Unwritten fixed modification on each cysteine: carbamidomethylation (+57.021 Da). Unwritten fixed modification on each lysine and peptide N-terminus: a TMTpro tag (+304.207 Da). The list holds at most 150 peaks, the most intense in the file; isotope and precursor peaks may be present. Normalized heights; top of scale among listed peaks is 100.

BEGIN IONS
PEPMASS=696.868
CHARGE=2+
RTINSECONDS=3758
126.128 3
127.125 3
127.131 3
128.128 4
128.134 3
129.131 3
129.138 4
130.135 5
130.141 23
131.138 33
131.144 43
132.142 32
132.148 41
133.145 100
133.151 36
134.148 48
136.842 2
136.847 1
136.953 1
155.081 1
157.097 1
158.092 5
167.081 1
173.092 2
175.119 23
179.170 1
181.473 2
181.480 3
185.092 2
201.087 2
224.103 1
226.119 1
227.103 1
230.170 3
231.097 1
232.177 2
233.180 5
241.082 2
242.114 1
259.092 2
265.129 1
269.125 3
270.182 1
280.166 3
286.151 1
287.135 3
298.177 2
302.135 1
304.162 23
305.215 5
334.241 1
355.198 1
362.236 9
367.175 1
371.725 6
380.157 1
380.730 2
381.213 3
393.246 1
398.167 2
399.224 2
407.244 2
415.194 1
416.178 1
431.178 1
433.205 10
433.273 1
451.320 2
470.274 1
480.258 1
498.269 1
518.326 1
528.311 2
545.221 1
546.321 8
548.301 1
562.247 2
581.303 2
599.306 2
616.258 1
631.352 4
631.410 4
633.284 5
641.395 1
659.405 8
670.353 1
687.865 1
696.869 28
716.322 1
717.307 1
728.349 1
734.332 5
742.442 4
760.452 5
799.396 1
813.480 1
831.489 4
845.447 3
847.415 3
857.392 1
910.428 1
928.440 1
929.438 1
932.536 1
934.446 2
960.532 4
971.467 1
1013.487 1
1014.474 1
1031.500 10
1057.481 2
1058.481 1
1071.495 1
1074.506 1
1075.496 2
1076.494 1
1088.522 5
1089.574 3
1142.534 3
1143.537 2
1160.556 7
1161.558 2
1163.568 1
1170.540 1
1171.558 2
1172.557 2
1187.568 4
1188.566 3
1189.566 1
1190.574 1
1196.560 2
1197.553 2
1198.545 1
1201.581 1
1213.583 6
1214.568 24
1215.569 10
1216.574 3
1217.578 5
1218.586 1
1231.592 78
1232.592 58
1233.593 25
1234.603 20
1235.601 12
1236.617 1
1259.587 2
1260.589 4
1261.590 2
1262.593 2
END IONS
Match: GPSLTAEEER
Conf.: secure, 99%
Modified residues: only the fixed ones; Formula: C52[13C]7H98N14[15N]2O22; Share of listed intensity explained: 60%; Backbone bonds with an ion: 9 of 9; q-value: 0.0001; Protein: Short transient receptor potential channel 3 (Trpc3, Q9QZC1); Position in protein: 95-104; Organism: Mus musculus; Neutral mass: 1391.721 Da; Order taken from the database: none
Assigned peaks: [(133.145, "tag reporter"), (134.148, "tag reporter"), (131.144, "tag reporter"), (132.148, "tag reporter"), (133.151, "tag reporter"), (131.138, "tag reporter"), (132.142, "tag reporter"), (696.869, "precursor^2"), (130.141, "tag reporter"), (175.119, "y1"), (304.162, "y2"), (1031.500, "y9"), (433.205, "y3"), (362.236, "b1"), (546.321, "b3"), (659.405, "b4"), (130.135, "tag reporter"), (305.215, "whole tag"), (158.092, "y1-NH3"), (633.284, "y5"), (760.452, "b5"), (734.332, "y6"), (128.128, "tag reporter"), (129.138, "tag reporter"), (831.489, "b6"), (631.410, "a4"), (960.532, "b7"), (742.442, "b5-H2O"), (126.128, "tag reporter"), (847.415, "y7"), (129.131, "tag reporter"), (128.134, "tag reporter"), (127.131, "tag reporter"), (280.166, "internal-PSL-H2O"), (287.135, "y2-NH3"), (1089.574, "b8"), (127.125, "tag reporter"), (934.446, "y8"), (298.177, "internal-PSL"), (562.247, "y4"), (599.306, "internal-PSLTAE"), (528.311, "b3-H2O"), (399.224, "internal-PSLT"), (1014.474, "y9-NH3"), (302.135, "internal-TAE"), (518.326, "a3"), (641.395, "b4-H2O"), (687.865, "precursor-H2O^2"), (416.178, "y3-NH3"), (932.536, "a7"), (813.480, "b6-H2O"), (286.151, "y2-H2O"), (431.178, "internal-TAEE"), (717.307, "y6-NH3"), (415.194, "y3-H2O"), (545.221, "y4-NH3"), (1013.487, "y9-H2O"), (716.322, "y6-H2O"), (616.258, "y5-NH3"), (334.241, "a1")]

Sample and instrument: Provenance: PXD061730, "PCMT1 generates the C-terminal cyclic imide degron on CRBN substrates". The study's record names Homo sapiens and Mus musculus. The peptides result from digestion with trypsin. Mass spectrometer Orbitrap Eclipse, fragmentation HCD.